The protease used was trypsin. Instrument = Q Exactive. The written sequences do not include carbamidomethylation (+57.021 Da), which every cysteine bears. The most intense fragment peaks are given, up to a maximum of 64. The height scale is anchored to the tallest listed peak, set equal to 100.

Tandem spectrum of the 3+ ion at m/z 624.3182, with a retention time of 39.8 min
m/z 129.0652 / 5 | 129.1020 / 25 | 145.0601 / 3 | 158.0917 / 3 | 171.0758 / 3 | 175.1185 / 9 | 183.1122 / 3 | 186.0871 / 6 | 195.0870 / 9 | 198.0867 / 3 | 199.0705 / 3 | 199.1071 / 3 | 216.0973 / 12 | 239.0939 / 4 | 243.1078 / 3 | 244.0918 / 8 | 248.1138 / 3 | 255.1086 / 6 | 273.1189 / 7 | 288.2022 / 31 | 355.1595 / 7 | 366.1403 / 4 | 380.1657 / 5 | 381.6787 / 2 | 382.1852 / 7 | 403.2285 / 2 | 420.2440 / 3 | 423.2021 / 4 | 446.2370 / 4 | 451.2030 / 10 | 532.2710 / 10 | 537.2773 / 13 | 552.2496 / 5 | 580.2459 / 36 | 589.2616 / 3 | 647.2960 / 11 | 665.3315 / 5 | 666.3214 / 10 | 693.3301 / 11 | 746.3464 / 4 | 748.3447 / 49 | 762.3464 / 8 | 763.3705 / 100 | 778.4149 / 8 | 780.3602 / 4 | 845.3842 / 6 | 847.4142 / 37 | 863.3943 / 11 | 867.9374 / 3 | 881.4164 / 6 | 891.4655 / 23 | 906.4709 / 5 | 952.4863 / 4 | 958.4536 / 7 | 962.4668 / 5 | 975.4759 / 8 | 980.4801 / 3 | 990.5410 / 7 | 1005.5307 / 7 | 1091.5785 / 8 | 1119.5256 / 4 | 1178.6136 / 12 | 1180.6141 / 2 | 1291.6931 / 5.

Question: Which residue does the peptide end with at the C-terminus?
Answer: The residue is arginine (R).

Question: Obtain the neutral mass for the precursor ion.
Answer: Mass (neutral) 1869.933 Da, computed as (m/z − 1.00728) × 3.

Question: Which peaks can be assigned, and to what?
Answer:
* 129.0652 = GA internal
* 158.0917 = y1-NH3
* 175.1185 = y1
* 186.0871 = AN internal
* 195.0870 = b2
* 243.1078 = GAN internal
* 248.1138 = b3-H2O
* 355.1595 = PEQ internal
* 380.1657 = b4
* 381.6787 = b8-H2O^2
* 382.1852 = y6^2
* 446.2370 = y7^2
* 451.2030 = b5
* 537.2773 = y4
* 552.2496 = a6
* 580.2459 = b6
* 589.2616 = PEQYA internal
* 665.3315 = a7
* 666.3214 = y5
* 693.3301 = b7
* 746.3464 = y6-NH3
* 762.3464 = b8-H2O
* 763.3705 = y6
* 780.3602 = b8
* 863.3943 = b9-H2O
* 881.4164 = b9
* 891.4655 = y7
* 952.4863 = a10
* 962.4668 = b10-H2O
* 980.4801 = b10
* 990.5410 = y8
* 1091.5785 = y9
* 1178.6136 = y10
* 1291.6931 = y11

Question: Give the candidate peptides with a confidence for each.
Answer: HGANAEISTVKPEQYAR
Confidence: almost certain

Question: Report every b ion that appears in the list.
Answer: b2, b4, b5, b6, b7, b8, b9 and b10.

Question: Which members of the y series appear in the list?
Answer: y1, y4, y5, y6, y7, y8, y9, y10 and y11.